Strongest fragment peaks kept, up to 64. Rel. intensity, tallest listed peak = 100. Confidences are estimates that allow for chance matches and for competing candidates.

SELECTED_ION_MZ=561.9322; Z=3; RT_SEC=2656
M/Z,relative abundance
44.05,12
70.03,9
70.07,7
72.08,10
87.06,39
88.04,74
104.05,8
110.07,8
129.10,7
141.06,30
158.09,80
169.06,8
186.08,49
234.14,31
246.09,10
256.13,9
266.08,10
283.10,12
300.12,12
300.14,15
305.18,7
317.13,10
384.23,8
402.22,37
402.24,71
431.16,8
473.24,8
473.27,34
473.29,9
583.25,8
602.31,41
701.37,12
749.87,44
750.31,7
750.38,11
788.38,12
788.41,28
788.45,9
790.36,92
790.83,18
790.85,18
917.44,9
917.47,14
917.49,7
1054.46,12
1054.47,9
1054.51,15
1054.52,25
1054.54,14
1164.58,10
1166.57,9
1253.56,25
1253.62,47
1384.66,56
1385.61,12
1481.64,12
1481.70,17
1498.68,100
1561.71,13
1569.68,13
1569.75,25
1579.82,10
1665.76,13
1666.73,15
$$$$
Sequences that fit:
1) NANMAQHESVEAPASK	99%
Molecular formula: C68H110N22O26S | Bonds covered: 13 of 15 | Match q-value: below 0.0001 | Source protein: Small ribosomal subunit protein uS8 (rpsH, A5VLJ1) | Protein positions: 16-31
Assigned peaks:
234.14 y2
305.18 y3
402.24 y4
473.27 y5
602.31 y6
701.37 y7
788.41 y8
917.47 y9
1054.52 y10
1253.62 y12
1384.66 y13
1498.68 y14
749.87 y14^2
1569.75 y15
186.08 b2
300.14 b3
431.16 b4
129.10 y1-H2O
384.23 y4-H2O
1164.58 y11-H2O
1481.70 y14-NH3
169.06 b2-NH3
283.10 b3-NH3
750.31 b7-NH3
87.06 a1
158.09 a2
246.09 internal-NM
256.13 internal-PAS
70.07 imm(P)
72.08 imm(V)
104.05 imm(M)
110.07 imm(H)
750.38 y14^2 M+1

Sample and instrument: Sample conditions: organism: Lactobacillus reuteri; strain: ATCC 23272; material: cell pellet; time: 60 h growth; medium: MRS broth, anaerobic. Enzyme used for proteolysis: trypsin. Instrument | TripleTOF 5600.